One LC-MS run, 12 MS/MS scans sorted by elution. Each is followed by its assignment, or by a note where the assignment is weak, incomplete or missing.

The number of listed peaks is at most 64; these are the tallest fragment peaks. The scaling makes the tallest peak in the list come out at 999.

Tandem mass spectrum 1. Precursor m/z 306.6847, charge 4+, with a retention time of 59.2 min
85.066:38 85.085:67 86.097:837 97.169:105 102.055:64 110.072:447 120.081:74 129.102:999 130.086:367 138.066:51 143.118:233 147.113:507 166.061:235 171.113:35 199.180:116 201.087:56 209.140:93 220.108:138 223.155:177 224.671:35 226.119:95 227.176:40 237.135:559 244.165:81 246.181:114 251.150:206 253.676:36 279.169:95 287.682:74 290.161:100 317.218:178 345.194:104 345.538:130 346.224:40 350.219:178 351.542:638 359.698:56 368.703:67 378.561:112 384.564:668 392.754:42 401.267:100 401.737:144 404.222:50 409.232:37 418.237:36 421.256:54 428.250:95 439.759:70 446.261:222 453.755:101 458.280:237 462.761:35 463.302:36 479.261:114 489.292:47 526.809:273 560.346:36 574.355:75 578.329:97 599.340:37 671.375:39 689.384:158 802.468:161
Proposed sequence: AVHILDKEAVK isolated at M+1, probability 99%
Ion assignments:
- 147.113: y1+
- 246.181: y2+
- 317.218: y3+
- 446.261: y4+
- 574.355: y5+
- 287.682: y5++
- 689.384: y6+
- 345.194: y6++
- 802.468: y7+
- 401.737: y7++
- 458.280: y8++
- 526.809: y9++
- 351.542: y9+++
- 384.564: y10+++
- 171.113: b2+
- 421.256: b4+
- 453.755: b8++
- 129.102: y1-H2O+
- 130.086: y1-NH3+
- 428.250: y4-H2O+
- 279.169: y5-NH3++
- 671.375: y6-H2O+
- 290.161: b3-H2O+
- 143.118: a2+
- 199.180: int IL-CO
- 201.087: int EA
- 209.140: int VH-CO
- 223.155: int HI-CO
- 227.176: int IL
- 237.135: int VH
- 251.150: int HI
- 350.219: int VHI
- 463.302: int VHIL
- 479.261: int HILD
- 86.097: imm(L/I)
- 102.055: imm(E)
- 110.072: imm(H)

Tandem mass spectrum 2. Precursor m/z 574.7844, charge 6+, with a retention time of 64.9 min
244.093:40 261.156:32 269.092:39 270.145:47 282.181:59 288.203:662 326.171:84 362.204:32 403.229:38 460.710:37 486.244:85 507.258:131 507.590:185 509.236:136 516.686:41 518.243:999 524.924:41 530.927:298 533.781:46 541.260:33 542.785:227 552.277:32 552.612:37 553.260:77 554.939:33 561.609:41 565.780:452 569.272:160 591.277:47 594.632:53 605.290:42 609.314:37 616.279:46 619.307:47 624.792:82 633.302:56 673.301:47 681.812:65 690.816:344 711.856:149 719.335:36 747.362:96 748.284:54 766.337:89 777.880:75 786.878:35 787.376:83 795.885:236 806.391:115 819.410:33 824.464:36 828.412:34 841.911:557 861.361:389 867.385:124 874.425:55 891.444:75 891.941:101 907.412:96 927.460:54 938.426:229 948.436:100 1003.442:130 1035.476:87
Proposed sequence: AGGENNQEKPKPTAPYVAPIDQSANHTQHTNK isolated at M+1, probability 90%
Ion assignments:
- 261.156: y2+
- 362.204: y3+
- 569.272: y10++
- 633.302: y11++
- 690.816: y12++
- 747.362: y13++
- 795.885: y14++
- 530.927: y14+++
- 711.856: b14++
- 507.258: b15+++
- 841.911: b16++
- 561.609: b16+++
- 891.444: b17++
- 594.632: b17+++
- 609.314: y5-H2O+
- 624.792: y11-NH3++
- 681.812: y12-H2O++
- 786.878: y14-H2O++
- 787.376: y14-NH3++
- 244.093: int GGE
- 270.145: int PTA
- 282.181: int API
- 326.171: int PID
- 541.260: int PIDQS
- 507.590: b15+++ iso1
- 891.941: b17++ iso1

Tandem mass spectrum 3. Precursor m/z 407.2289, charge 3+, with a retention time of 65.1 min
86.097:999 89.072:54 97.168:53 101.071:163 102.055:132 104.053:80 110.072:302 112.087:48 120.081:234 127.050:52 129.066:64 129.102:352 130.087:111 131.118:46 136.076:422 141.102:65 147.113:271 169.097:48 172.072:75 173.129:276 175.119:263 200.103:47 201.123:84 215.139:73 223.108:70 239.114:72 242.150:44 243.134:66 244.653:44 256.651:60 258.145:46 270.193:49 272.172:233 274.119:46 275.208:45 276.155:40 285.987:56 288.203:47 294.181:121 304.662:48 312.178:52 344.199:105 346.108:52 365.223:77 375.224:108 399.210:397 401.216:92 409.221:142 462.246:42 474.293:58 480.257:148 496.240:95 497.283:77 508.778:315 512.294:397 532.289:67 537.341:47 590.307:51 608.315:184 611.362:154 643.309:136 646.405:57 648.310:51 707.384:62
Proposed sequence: HTGIAQVLSHR isolated at M+1, probability 99%
Ion assignments:
- 175.119: y1+
- 312.178: y2+
- 399.210: y3+
- 512.294: y4+
- 256.651: y4++
- 611.362: y5+
- 239.114: b2+
- 409.221: b4+
- 480.257: b5+
- 608.315: b6+
- 304.662: b6++
- 707.384: b7+
- 462.246: b5-H2O+
- 590.307: b6-H2O+
- 401.216: precursor-NH3+++
- 173.129: int LS-CO
- 200.103: int AQ
- 201.123: int LS
- 242.150: int GIA
- 86.097: imm(L/I)
- 101.071: imm(Q)
- 110.072: imm(H)
- 112.087: imm(R-NH3)

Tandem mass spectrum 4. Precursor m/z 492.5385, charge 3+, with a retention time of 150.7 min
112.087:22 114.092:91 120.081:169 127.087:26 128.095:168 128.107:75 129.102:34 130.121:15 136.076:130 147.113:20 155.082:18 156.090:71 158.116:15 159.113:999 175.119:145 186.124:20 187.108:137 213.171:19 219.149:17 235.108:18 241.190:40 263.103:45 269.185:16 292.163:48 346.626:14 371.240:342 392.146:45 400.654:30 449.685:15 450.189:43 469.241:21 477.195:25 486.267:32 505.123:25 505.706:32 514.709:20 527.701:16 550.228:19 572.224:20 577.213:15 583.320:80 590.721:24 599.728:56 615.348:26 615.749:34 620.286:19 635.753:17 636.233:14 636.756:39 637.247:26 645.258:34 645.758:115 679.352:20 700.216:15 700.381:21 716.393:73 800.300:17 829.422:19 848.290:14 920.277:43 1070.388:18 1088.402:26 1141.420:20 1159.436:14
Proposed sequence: SVFDEVYPDPVR plus an iron(III) ion in place of three protons (+52.911 Da), site not determined, probability 40%
Ion assignments:
- 175.119: y1+
- 371.240: y3+
- 186.124: y3++
- 486.267: y4+
- 583.320: y5+
- 292.163: y5++
- 645.258: y10++
- 187.108: b2+
- 469.241: y4-NH3+
- 159.113: a2+
- 112.087: imm(R-NH3)
- 120.081: imm(F)
- 136.076: imm(Y)

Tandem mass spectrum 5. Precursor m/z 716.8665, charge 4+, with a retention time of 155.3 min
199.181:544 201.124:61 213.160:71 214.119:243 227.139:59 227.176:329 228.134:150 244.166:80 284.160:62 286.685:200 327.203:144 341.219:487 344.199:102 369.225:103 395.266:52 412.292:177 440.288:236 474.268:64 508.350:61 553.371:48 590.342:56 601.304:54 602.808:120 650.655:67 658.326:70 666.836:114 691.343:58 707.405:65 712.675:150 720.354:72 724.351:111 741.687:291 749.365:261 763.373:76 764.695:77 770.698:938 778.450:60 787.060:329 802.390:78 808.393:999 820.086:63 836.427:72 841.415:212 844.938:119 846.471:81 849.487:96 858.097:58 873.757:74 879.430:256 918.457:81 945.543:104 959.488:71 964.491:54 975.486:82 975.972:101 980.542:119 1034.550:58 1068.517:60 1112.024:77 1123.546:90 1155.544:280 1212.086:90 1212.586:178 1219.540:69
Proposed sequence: LLNVISSGENM[+15.9949]LKDQPFASDDIRQR isolated at M+2, probability 99%
Ion assignments:
- 286.685: y4++
- 344.199: y5++
- 602.808: y10++
- 666.836: y11++
- 724.351: y12++
- 844.938: y14++
- 918.457: y15++
- 975.486: y16++
- 650.655: y16+++
- 1068.517: y18++
- 712.675: y18+++
- 1112.024: y19++
- 741.687: y19+++
- 1155.544: y20++
- 770.698: y20+++
- 1212.086: y21++
- 808.393: y21+++
- 841.415: y22+++
- 879.430: y23+++
- 227.176: b2+
- 341.219: b3+
- 440.288: b4+
- 553.371: b5+
- 658.326: y11-NH3++
- 836.427: y14-NH3++
- 1123.546: y20-CH4SO++
- 199.181: a2+
- 412.292: a4+
- 201.124: int IS
- 213.160: int VI
- 214.119: int NV
- 228.134: int LN
- 327.203: int LNV
- 1212.586: y21++ iso1

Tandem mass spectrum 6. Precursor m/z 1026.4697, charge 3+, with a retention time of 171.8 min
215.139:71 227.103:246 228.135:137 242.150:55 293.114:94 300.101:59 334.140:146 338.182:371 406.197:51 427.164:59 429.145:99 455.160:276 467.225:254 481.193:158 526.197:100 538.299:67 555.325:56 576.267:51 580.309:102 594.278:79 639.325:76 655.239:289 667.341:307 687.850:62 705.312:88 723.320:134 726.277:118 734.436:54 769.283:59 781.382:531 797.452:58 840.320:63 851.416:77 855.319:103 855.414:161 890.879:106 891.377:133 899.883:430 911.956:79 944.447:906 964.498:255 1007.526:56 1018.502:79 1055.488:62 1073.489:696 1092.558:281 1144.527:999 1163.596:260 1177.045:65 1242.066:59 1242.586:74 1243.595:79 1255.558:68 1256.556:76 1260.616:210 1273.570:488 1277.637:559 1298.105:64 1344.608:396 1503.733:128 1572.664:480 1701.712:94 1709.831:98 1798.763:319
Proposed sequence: TSYELEKLQANPEC[+125.0477]AEAEYNSLEYR isolated at M+2, probability 99%
Ion assignments:
- 338.182: y2+
- 467.225: y3+
- 580.309: y4+
- 667.341: y5+
- 781.382: y6+
- 944.447: y7+
- 1073.489: y8+
- 1144.527: y9+
- 1273.570: y10+
- 1344.608: y11+
- 1572.664: y12+
- 1701.712: y13+
- 1798.763: y14+
- 899.883: y14++
- 1177.045: y19++
- 1298.105: y21++
- 481.193: b4+
- 594.278: b5+
- 723.320: b6+
- 851.416: b7+
- 964.498: b8+
- 1092.558: b9+
- 1163.596: b10+
- 1277.637: b11+
- 639.325: b11++
- 687.850: b12++
- 1503.733: b13+
- 1055.488: y8-H2O+
- 1255.558: y10-H2O+
- 890.879: y14-H2O++
- 891.377: y14-NH3++
- 334.140: b3-H2O+
- 576.267: b5-H2O+
- 705.312: b6-H2O+
- 1260.616: b11-NH3+
- 227.103: int PE
- 242.150: int LQ
- 293.114: int YE
- 300.101: int C[+125.0477]A
- 406.197: int YEL
- 429.145: int EC[+125.0477]A
- 455.160: int PEC[+125.0477]
- 526.197: int PEC[+125.0477]A
- 655.239: int PEC[+125.0477]AE
- 726.277: int PEC[+125.0477]AEA
- 1256.556: y10-H2O+ iso1

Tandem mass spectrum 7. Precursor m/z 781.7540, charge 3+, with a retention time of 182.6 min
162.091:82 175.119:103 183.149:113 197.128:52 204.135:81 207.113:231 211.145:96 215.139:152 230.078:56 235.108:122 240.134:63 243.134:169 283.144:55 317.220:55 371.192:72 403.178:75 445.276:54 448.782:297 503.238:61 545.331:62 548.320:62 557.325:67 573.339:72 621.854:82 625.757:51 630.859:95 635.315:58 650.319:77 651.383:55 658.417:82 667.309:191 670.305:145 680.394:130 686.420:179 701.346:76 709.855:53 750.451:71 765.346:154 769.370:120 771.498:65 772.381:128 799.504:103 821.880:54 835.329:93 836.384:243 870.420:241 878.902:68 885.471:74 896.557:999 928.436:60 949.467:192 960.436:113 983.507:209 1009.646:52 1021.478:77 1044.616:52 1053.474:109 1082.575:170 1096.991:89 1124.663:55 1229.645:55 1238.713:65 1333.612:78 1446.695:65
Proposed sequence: LEQKPFDM[+15.9949]VNDLPILQQAVK isolated at M+1, probability 98%
Ion assignments:
- 317.220: y3+
- 445.276: y4+
- 573.339: y5+
- 686.420: y6+
- 799.504: y7+
- 896.557: y8+
- 448.782: y8++
- 1009.646: y9+
- 1124.663: y10+
- 1238.713: y11+
- 243.134: b2+
- 371.192: b3+
- 503.238: b8++
- 1333.612: b11+
- 667.309: b11++
- 1446.695: b12+
- 772.381: b13++
- 885.471: b15++
- 215.139: a2+
- 651.383: int PILQQA

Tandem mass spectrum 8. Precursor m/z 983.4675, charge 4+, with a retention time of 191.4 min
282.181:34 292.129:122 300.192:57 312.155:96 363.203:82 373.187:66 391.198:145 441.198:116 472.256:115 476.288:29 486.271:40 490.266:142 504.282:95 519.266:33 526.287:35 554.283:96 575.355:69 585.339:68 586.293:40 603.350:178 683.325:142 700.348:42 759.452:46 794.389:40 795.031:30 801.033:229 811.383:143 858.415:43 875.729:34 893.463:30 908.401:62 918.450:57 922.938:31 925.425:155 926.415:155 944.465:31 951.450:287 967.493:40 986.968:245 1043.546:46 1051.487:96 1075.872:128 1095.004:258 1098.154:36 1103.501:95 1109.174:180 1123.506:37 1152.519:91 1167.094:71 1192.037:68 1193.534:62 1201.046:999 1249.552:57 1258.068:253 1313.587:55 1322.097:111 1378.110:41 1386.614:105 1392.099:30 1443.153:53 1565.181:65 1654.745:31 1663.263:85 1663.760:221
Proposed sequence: VISFGVPVDELEQNPDSEAGEQTSVEFC[+125.0477]GGTHLRR isolated at M+3, probability 99%
Ion assignments:
- 586.293: y9++
- 391.198: y9+++
- 700.348: y11++
- 794.389: y13++
- 858.415: y14++
- 922.938: y15++
- 951.450: y16++
- 986.968: y17++
- 1051.487: y18++
- 1095.004: y19++
- 1152.519: y20++
- 1201.046: y21++
- 801.033: y21+++
- 1258.068: y22++
- 1322.097: y23++
- 1386.614: y24++
- 1443.153: y25++
- 1565.181: y27++
- 1663.263: y29++
- 1109.174: y29+++
- 300.192: b3+
- 504.282: b5+
- 603.350: b6+
- 1043.546: b10+
- 1192.037: y21-H2O++
- 1249.552: y22-NH3++
- 1313.587: y23-NH3++
- 1378.110: y24-NH3++
- 1654.745: y29-NH3++
- 282.181: b3-H2O+
- 486.271: b5-H2O+
- 585.339: b6-H2O+
- 476.288: a5+
- 575.355: a6+
- 292.129: int SFG
- 312.155: int PVD
- 441.198: int PVDE
- 554.283: int PVDEL
- 683.325: int PVDELE
- 1663.760: y29++ iso1

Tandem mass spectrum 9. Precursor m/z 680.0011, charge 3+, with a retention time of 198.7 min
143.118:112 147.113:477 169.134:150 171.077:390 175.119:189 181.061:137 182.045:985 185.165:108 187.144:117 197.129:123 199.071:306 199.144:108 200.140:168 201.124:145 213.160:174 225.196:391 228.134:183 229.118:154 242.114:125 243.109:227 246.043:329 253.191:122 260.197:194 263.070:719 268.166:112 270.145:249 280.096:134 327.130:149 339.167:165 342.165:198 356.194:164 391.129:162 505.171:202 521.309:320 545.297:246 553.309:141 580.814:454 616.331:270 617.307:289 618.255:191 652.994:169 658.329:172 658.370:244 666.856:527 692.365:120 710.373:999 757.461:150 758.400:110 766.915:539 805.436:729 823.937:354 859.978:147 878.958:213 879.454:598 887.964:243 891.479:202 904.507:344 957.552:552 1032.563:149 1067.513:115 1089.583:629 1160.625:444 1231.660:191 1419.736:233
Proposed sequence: DM[+15.9949]QNLSTAAGQVFHNFLK isolated at M+1, probability 99%
Ion assignments:
- 147.113: y1+
- 260.197: y2+
- 521.309: y4+
- 658.370: y5+
- 805.436: y6+
- 904.507: y7+
- 1032.563: y8+
- 1089.583: y9+
- 545.297: y9++
- 1160.625: y10+
- 580.814: y10++
- 1231.660: y11+
- 616.331: y11++
- 666.856: y12++
- 1419.736: y13+
- 710.373: y13++
- 766.915: y14++
- 823.937: y15++
- 887.964: y16++
- 263.070: b2+
- 391.129: b3+
- 505.171: b4+
- 618.255: b5+
- 758.400: y14-NH3++
- 878.958: y16-H2O++
- 879.454: y16-NH3++
- 199.071: b2-CH4SO+
- 327.130: b3-CH4SO+
- 200.140: int NL-CO
- 201.124: int LS
- 228.134: int NL
- 243.109: int QN
- 356.194: int QNL

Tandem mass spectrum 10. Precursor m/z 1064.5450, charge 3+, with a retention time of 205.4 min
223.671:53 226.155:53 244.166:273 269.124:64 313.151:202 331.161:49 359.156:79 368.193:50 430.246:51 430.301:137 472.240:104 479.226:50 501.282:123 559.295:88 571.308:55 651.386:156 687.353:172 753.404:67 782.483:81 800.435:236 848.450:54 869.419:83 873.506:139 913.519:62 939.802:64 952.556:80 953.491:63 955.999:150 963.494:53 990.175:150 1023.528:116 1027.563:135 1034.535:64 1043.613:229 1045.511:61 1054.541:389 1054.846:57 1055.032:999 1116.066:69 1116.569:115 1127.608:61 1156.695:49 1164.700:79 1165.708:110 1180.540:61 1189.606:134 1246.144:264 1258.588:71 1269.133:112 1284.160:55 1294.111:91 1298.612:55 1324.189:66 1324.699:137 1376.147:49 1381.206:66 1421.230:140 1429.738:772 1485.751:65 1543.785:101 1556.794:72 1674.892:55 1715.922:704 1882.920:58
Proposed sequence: TTQPNGVLFYAANHDQSSTIGLSLQDGLLK isolated at M+3, probability 85%
Ion assignments:
- 430.301: y4+
- 873.506: y8+
- 1043.613: y10+
- 1156.695: y11+
- 1674.892: y16+
- 963.494: y18++
- 1034.535: y20++
- 1116.066: y21++
- 1189.606: y22++
- 1246.144: y23++
- 1324.189: y25++
- 1381.206: y26++
- 1429.738: y27++
- 953.491: y27+++
- 331.161: b3+
- 1421.230: y27-NH3++
- 313.151: b3-H2O+
- 269.124: int PNG
- 368.193: int PNGV
- 1116.569: y21++ iso1
- 1324.699: y25++ iso1

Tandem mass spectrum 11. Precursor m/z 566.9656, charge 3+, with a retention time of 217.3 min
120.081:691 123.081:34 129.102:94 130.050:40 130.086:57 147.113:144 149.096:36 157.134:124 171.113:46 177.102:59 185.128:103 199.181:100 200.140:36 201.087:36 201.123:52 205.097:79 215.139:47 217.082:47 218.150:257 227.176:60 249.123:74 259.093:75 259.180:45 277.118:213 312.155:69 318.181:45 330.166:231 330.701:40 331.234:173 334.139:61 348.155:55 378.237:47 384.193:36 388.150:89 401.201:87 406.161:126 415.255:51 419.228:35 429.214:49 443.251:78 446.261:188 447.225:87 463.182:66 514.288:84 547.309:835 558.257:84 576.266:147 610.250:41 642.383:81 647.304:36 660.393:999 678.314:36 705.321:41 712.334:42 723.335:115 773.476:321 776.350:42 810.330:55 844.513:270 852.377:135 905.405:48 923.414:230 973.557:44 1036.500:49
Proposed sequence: LGFEEFEALLTDIAK isolated at M+3, probability 90%
Ion assignments:
- 147.113: y1+
- 218.150: y2+
- 331.234: y3+
- 446.261: y4+
- 547.309: y5+
- 660.393: y6+
- 330.701: y6++
- 773.476: y7+
- 844.513: y8+
- 973.557: y9+
- 171.113: b2+
- 318.181: b3+
- 447.225: b4+
- 576.266: b5+
- 723.335: b6+
- 852.377: b7+
- 923.414: b8+
- 1036.500: b9+
- 129.102: y1-H2O+
- 130.086: y1-NH3+
- 200.140: y2-H2O+
- 201.123: y2-NH3+
- 642.383: y6-H2O+
- 378.237: y7-H2O++
- 429.214: b4-H2O+
- 558.257: b5-H2O+
- 705.321: b6-H2O+
- 905.405: b8-H2O+
- 419.228: a4+
- 157.134: int AL-CO
- 177.102: int GF-CO
- 185.128: int AL
- 199.181: int LL-CO
- 201.087: int EA
- 205.097: int GF
- 215.139: int LT
- 217.082: int TD
- 227.176: int LL
- 249.123: int FE-CO
- 259.093: int EE
- 277.118: int FE
- 312.155: int LTD-H2O
- 330.166: int LTD
- 334.139: int GFE
- 348.155: int FEA
- 388.150: int FEE-H2O
- 401.201: int TDIA
- 406.161: int FEE
- 443.251: int LLTD
- 463.182: int GFEE
- 120.081: imm(F)

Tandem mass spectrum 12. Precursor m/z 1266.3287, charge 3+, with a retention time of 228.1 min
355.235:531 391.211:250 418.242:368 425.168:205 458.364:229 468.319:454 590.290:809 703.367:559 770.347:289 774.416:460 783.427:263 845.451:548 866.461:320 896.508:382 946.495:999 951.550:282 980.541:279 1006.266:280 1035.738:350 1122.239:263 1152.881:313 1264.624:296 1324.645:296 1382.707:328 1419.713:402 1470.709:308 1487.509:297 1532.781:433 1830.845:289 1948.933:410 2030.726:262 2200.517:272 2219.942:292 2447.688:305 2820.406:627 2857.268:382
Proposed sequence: LLQIIEGEPVLTGDVAVVTSNNNEETITAALGDSGVR isolated at M+2, probability 90%
Ion assignments:
- 418.242: y4+
- 590.290: y6+
- 703.367: y7+
- 774.416: y8+
- 845.451: y9+
- 946.495: y10+
- 1948.933: y19+
- 355.235: b3+
- 468.319: b4+
- 896.508: b8+
- 1830.845: y18-NH3+

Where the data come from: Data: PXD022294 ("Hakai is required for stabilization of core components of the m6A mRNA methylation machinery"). Source organism: Drosophila melanogaster. Recorded for this sample: strain: S2R+; material: cells; genotype: control knockdown (lacZ dsRNA). The proteins were cleaved with trypsin. Precursors were fragmented using HCD; instrument: Q Exactive Plus.